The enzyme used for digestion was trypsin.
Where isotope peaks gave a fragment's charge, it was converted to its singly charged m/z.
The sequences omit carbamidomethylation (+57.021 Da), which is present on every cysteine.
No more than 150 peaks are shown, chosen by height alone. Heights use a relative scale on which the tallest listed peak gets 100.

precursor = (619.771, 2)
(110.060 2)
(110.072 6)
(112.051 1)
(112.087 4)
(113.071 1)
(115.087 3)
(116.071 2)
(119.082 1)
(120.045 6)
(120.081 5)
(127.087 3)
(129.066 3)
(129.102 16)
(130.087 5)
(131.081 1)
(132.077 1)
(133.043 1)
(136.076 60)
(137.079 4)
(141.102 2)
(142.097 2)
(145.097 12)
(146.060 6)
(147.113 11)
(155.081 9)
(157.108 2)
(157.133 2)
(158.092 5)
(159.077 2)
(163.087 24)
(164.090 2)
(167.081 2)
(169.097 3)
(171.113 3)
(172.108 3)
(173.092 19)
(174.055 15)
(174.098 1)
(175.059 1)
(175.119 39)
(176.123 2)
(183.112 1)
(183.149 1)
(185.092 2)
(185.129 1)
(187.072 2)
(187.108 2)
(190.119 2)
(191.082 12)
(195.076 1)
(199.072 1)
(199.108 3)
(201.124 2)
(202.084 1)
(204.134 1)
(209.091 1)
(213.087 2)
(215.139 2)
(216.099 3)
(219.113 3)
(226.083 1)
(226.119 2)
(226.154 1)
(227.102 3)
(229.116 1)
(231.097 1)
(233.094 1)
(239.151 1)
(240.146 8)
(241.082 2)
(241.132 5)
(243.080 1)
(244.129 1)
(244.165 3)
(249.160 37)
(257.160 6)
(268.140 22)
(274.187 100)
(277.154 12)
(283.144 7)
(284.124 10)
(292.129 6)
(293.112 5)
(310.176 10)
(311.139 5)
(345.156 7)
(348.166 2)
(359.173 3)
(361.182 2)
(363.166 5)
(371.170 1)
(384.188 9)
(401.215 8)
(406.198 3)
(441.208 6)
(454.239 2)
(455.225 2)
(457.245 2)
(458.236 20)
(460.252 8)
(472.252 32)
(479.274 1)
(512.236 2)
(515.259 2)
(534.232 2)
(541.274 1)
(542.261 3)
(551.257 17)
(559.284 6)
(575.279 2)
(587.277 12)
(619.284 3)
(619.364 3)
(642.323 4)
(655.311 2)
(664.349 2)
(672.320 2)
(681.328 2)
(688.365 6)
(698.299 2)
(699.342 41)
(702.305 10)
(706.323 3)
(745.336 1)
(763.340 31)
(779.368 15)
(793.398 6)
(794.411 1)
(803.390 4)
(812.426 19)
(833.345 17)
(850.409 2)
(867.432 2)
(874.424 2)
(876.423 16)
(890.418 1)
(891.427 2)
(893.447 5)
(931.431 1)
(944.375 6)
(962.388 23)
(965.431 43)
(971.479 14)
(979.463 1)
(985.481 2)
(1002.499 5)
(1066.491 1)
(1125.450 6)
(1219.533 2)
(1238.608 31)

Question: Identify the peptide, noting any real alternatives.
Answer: LYEMDDAPER (very high)

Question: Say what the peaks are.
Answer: {"175.119": "y1", "401.215": "y3", "472.252": "y4", "587.277": "y5", "702.305": "y6", "833.345": "y7", "962.388": "y8", "1125.450": "y9", "277.154": "b2", "406.198": "b3", "157.108": "y1-H2O", "158.092": "y1-NH3", "384.188": "y3-NH3", "454.239": "y4-H2O", "455.225": "y4-NH3", "944.375": "y8-H2O", "249.160": "a2", "284.124": "int DAP", "112.087": "immonium R-NH3", "136.076": "immonium Y", "137.079": "immonium Y M+1", "176.123": "y1 M+1"}

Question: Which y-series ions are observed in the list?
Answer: y1, y3, y4, y5, y6, y7, y8 and y9.

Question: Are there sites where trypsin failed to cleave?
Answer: It has none.